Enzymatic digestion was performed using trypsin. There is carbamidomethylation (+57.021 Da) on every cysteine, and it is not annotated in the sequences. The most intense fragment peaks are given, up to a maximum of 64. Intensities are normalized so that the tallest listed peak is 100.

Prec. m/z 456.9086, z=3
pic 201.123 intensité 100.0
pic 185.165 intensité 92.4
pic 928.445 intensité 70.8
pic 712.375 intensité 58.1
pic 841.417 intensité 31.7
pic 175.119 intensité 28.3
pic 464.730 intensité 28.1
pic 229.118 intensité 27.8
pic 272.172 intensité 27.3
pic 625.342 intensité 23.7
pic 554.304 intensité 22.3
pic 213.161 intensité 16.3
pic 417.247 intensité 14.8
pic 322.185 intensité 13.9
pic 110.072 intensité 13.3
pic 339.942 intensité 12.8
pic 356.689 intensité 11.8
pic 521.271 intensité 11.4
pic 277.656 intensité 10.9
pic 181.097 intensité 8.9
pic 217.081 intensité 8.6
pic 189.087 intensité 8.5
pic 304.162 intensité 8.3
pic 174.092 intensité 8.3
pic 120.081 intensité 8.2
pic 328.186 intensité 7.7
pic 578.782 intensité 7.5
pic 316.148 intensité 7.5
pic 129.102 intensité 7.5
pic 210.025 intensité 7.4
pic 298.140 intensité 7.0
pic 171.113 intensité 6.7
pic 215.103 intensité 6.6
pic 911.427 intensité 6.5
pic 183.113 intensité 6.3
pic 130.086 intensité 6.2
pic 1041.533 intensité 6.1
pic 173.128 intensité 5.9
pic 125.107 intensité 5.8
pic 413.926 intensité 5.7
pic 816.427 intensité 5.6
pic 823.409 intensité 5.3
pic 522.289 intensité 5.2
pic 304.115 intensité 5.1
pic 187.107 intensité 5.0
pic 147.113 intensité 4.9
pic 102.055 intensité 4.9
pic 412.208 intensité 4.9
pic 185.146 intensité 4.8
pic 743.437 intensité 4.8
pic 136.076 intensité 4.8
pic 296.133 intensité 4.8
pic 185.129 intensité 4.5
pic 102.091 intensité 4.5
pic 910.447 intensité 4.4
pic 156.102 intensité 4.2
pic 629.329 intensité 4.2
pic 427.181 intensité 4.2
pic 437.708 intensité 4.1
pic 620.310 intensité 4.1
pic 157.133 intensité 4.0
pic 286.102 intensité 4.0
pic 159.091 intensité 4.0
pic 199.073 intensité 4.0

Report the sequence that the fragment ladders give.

The 3+ precursor ion, m/z 456.9086, has neutral mass 1367.704 Da.

Beginning at water plus a proton (19.018), read the y ions from the C-terminus:
y1 175.119: +156.101 = R
y2 304.162: +129.043 = E
y3 417.247: +113.085 = L/I
y4 554.304: +137.057 = H
y5 625.342: +71.038 = A
y6 712.375: +87.033 = S
y7 841.417: +129.042 = E
y8 928.445: +87.028 = S
y9 1041.533: +113.088 = L/I
MH+ exceeds the last y ion by 327.18, corresponding to residues not identified by this step

In the b series, reading runs from the N-terminus and begins at a proton (1.007):
b2 213.161: +212.154 = perhaps L/I + V (order unknown)
b3 328.186: +115.025 = D

So far the sequence reads [gap 212.154]DLSESAHLER, with masses in place of the unread parts. Read L as L or I.

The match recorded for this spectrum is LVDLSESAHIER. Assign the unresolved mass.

212.154 Da is LV, whose residues add up to 212.152.
Whole peptide: calculated 1367.704 Da, measured 1367.704.

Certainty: 99%
Labelled peaks:
201.12: int LS
185.17: a2
928.45: y8
712.38: y6
841.42: y7
175.12: y1
464.73: y8++
229.12: int DL
625.34: y5
554.30: y4
213.16: b2
417.25: y3
322.19: int AHI
110.07: immonium H
356.69: y6++
521.27: y9++
277.66: y4++
217.08: int SE
189.09: int SE-CO
304.16: y2
328.19: b3
578.78: y10++
215.10: int VD
911.43: y8-NH3
183.11: int LS-H2O
1041.53: y9
173.13: int LS-CO
823.41: y7-H2O
304.12: int SES
187.11: int VD-CO
102.06: immonium E
412.21: y7-H2O++
296.13: int SAH
910.45: y8-H2O
286.10: int SES-H2O
199.07: int SE-H2O